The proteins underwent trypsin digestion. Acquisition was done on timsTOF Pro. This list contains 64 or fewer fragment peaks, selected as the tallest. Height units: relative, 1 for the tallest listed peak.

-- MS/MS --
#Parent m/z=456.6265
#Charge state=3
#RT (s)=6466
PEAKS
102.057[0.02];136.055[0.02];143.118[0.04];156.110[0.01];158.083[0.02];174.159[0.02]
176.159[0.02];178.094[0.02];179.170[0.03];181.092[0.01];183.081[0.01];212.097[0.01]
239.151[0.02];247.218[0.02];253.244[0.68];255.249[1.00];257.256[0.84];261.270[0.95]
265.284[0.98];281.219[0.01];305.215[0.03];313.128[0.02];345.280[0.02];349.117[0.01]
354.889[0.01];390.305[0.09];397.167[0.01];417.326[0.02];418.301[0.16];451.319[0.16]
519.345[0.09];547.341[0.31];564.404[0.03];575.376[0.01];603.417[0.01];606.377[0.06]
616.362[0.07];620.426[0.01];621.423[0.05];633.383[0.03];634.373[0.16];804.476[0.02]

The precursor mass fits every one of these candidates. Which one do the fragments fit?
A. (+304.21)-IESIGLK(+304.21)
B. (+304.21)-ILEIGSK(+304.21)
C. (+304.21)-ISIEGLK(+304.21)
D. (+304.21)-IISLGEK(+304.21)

Chosen: A ((+304.21)-IESIGLK(+304.21)). Matches among the b and y ions: 7 for A, 2 for B, 5 for C and 2 for D.

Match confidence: 0.90
Peaks accounted for:
cleaved tag 305.215
a_1 390.305
b_1 418.301
y_1 451.319
a_2 519.345
b_2 547.341
y_2 564.404
y_3-H2O 603.417
a_3 606.377
b_3-H2O 616.362
y_3 621.423
b_3 634.373
b_5 804.476